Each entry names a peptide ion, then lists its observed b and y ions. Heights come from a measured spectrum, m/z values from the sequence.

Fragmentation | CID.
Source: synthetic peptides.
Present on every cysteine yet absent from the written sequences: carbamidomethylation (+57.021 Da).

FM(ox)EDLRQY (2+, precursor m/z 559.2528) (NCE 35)
'182.081' '6' y_1;
'295.111' '29' b_2;
'310.140' '4' y_2;
'404.687' '2' b_6^2;
'412.201' '1' y_6^2;
'424.154' '11' b_3;
'466.241' '26' y_3;
'468.716' '39' b_7^2;
'485.719' '18' y_7^2;
'539.181' '19' b_4;
'579.325' '30' y_4;
'652.265' '7' b_5;
'694.352' '24' y_5;
'808.366' '15' b_6;
'823.394' '100' y_6;
'936.424' '12' b_7;
'970.430' '5' y_7

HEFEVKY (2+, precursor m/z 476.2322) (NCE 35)
'182.081' '24' y_1;
'267.109' '21' b_2;
'310.176' '16' y_2;
'343.181' '1' y_5^2;
'385.695' '11' b_6^2;
'409.245' '32' y_3;
'414.177' '5' b_3;
'538.287' '2' y_4;
'543.220' '51' b_4;
'642.288' '100' b_5;
'685.356' '24' y_5;
'770.383' '30' b_6;
'814.398' '10' y_6

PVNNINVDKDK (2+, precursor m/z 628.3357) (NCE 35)
'197.128' '5' b_2;
'262.140' '16' y_2;
'311.171' '16' b_3;
'390.235' '37' y_3;
'425.214' '32' b_4;
'473.254' '5' y_8^2;
'497.769' '26' b_9^2;
'505.262' '47' y_4;
'530.275' '100' y_9^2;
'538.298' '37' b_5;
'555.283' '63' b_10^2;
'579.809' '37' y_10^2;
'604.330' '32' y_5;
'652.341' '5' b_6;
'718.373' '89' y_6;
'751.410' '26' b_7;
'831.457' '26' y_7;
'866.437' '47' b_8;
'945.500' '37' y_8;
'994.532' '21' b_9;
'1059.543' '79' y_9;
'1109.559' '26' b_10;
'1158.611' '5' y_10

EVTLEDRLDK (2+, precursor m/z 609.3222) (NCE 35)
'229.118' '14' b_2;
'262.140' '7' y_2;
'375.224' '7' y_3;
'495.267' '50' y_8^2;
'531.325' '3' y_4;
'572.293' '3' b_5;
'843.421' '45' b_7;
'956.505' '100' b_8;
'989.526' '12' y_8;
'1071.532' '21' b_9;
'1088.595' '1' y_9